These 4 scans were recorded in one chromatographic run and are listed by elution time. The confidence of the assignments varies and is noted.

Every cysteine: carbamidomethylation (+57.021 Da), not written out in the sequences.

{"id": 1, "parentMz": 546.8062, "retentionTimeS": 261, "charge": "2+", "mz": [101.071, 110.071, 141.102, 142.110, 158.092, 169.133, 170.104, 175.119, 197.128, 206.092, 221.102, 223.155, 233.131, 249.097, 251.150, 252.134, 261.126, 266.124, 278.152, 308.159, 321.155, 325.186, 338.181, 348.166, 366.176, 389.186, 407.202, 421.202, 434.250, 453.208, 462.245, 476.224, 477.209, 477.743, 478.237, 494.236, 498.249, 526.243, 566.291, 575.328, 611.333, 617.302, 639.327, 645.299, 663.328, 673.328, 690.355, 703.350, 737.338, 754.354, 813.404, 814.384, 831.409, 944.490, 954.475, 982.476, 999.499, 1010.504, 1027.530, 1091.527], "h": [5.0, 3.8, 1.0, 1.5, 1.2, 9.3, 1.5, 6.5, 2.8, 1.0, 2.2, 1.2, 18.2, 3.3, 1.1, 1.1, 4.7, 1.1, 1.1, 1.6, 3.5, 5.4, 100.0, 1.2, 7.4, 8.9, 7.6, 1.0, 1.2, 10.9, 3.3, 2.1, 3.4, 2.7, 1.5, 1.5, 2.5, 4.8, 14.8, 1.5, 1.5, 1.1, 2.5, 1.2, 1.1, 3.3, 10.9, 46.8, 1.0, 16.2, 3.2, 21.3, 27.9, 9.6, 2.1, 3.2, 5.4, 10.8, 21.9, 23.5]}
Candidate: no reliable match
Neutral mass: 1091.598 Da

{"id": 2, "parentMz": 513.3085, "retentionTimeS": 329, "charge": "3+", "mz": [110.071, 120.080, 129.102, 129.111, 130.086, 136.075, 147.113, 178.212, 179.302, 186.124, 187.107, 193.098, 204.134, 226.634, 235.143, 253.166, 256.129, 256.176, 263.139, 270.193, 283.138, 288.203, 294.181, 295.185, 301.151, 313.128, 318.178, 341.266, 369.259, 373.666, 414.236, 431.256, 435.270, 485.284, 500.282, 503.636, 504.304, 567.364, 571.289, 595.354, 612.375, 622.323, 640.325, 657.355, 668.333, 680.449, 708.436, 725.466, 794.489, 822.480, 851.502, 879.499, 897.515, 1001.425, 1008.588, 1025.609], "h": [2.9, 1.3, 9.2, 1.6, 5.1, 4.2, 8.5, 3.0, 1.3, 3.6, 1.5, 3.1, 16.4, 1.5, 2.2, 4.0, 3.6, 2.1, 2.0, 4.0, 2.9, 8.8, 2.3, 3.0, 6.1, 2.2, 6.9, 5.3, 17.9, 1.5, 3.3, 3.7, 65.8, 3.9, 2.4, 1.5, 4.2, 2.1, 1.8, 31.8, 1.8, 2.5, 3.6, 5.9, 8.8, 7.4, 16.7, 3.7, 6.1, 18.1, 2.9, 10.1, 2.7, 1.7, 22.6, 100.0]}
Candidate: no reliable match
Neutral mass: 1536.904 Da

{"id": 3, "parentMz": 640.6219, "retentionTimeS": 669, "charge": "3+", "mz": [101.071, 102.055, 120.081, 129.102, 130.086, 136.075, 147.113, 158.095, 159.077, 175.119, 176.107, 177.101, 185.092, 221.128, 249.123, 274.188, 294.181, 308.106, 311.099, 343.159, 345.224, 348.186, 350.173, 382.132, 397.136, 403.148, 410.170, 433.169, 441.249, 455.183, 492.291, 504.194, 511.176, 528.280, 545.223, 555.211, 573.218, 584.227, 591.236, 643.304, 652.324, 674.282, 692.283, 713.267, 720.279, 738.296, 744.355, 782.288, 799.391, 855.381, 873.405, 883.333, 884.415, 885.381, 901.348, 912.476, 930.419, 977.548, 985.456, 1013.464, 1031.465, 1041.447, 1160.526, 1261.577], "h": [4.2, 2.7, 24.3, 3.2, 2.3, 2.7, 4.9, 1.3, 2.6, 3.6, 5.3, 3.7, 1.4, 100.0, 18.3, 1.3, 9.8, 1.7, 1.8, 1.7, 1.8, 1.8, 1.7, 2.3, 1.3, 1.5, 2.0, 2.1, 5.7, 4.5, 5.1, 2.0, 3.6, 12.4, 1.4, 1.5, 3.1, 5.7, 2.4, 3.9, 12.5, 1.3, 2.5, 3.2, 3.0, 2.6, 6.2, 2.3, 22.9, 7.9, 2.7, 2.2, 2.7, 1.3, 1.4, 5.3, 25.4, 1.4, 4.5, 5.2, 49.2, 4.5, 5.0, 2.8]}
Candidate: unidentified
Neutral mass: 1918.844 Da

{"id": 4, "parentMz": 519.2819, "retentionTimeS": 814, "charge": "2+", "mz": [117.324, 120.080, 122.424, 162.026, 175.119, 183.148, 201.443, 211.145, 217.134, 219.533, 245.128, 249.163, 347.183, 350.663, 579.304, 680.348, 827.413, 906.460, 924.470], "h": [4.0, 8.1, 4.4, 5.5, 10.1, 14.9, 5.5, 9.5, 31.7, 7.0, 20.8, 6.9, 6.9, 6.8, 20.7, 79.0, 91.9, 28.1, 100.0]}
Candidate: IPFTFWAR, 0.90
Monoisotopic mass: 1036.5494 Da
Precursor mass error: -0.2 ppm
Intensity explained: 90%
Backbone bonds with an ion: 5 of 7
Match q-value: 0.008
Neutral mass: 1036.549 Da
Marked peaks: 175.119 is y1+, 579.304 is y4+, 680.348 is y5+, 827.413 is y6+, 924.470 is y7+, 211.145 is b2+, 906.460 is y7-H2O+, 183.148 is a2+, 217.134 is int PF-CO, 245.128 is int PF, 120.080 is imm(F)

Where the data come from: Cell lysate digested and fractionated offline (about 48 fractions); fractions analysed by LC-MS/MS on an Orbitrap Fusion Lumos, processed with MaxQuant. Digestion enzyme: trypsin. Tandem mass spectra were obtained on Orbitrap Fusion Lumos.